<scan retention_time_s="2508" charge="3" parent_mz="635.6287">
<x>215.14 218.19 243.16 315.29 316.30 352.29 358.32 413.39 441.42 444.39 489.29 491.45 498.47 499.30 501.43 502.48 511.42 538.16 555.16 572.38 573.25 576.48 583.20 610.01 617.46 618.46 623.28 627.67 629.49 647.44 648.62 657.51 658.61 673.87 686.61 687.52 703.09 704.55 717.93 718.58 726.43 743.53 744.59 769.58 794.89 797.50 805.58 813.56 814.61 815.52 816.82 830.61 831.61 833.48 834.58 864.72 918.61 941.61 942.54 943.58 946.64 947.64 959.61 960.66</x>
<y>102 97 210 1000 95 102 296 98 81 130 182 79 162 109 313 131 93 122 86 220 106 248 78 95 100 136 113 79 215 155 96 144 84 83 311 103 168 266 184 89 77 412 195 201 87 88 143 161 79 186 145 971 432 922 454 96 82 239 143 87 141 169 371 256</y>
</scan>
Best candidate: PIM[+15.9949]MSAGELESGNAGEPAK
How sure: more likely than not
Other candidates: PIMM[+15.9949]SAGELESGNAGEPAK (less likely)
Same sequence; the site is what is uncertain.
Observed mass: 1903.864 Da
Peak identities, taking the likeliest candidate: 218.19 [y2] | 315.29 [y3] | 444.39 [y4] | 501.43 [y5] | 572.38 [y6] | 686.61 [y7] | 743.53 [y8] | 830.61 [y9] | 959.61 [y10] | 358.32 [b3] | 489.29 [b4] | 576.48 [b5] | 647.44 [b6] | 704.55 [b7] | 833.48 [b8] | 946.64 [b9] | 703.09 [b14 2+] | 726.43 [y8-NH3] | 815.52 [b8-H2O] | 502.48 [y5 M+1] | 573.25 [y6 M+1] | 687.52 [y7 M+1] | 744.59 [y8 M+1] | 831.61 [y9 M+1] | 834.58 [b8 M+1] | 960.66 [y10 M+1]

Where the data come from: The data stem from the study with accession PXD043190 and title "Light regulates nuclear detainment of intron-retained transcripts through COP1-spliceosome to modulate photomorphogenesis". The analysed material came from Arabidopsis thaliana. Recorded for this sample: genotype: DCS4 overexpression (Flag tag); treatment: immunoprecipitation bait DCS4 (Flag tag). Proteolysis: trypsin. Fragmentation: HCD; instrument: Orbitrap Fusion. Low-resolution MS/MS; allow 0.5 m/z on fragment masses.